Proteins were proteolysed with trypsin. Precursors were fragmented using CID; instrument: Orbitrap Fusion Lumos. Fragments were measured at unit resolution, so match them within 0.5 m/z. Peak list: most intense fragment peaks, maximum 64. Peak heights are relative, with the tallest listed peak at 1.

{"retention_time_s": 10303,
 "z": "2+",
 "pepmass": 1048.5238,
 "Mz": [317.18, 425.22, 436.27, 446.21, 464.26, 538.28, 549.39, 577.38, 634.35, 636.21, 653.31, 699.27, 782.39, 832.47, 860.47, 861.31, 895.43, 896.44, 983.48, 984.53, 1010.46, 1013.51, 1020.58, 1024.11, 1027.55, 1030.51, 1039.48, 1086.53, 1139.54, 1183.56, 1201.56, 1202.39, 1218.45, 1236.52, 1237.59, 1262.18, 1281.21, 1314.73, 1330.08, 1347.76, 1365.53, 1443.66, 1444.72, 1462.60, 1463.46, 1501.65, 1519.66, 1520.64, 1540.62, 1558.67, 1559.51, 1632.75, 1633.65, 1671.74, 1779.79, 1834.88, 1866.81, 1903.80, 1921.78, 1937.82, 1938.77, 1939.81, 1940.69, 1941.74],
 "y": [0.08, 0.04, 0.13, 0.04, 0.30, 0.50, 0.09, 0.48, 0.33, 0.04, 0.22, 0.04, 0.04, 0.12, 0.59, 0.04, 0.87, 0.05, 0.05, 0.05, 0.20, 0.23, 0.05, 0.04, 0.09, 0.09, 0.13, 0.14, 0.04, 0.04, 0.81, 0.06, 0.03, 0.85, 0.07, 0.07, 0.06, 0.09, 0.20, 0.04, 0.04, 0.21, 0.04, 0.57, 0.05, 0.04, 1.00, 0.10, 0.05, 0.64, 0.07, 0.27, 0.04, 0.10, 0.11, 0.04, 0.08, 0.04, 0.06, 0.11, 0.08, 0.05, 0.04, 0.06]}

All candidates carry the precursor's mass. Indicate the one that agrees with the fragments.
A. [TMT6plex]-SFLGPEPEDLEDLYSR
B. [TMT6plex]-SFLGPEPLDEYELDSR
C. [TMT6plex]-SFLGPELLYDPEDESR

Select A ([TMT6plex]-SFLGPEPEDLEDLYSR). Matched b and y ion counts: 26 for A, 16 for B and 15 for C.

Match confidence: 0.99
Assigned peaks: 425.22 = y3, 538.28 = y4, 653.31 = y5, 782.39 = y6, 895.43 = y7, 1010.46 = y8, 1139.54 = y9, 1236.52 = y10, 1365.53 = y11, 1462.60 = y12, 1519.66 = y13, 1632.75 = y14, 1779.79 = y15, 317.18 = b1, 464.26 = b2, 577.38 = b3, 634.35 = b4, 860.47 = b6, 1086.53 = b8, 1201.56 = b9, 1314.73 = b10, 1443.66 = b11, 1558.67 = b12, 1671.74 = b13, 1834.88 = b14, 1921.78 = b15, 636.21 = y5-17, 1218.45 = y10-18, 1501.65 = y13-18, 446.21 = b2-18, 1183.56 = b9-18, 1540.62 = b12-18, 1903.80 = b15-18, 436.27 = a2, 549.39 = a3, 832.47 = a6, 1039.48 = prec-18^2, 861.31 = b6+i, 896.44 = y7+i, 1202.39 = b9+i, 1237.59 = y10+i, 1463.46 = y12+i, 1520.64 = y13+i, 1559.51 = b12+i, 1633.65 = y14+i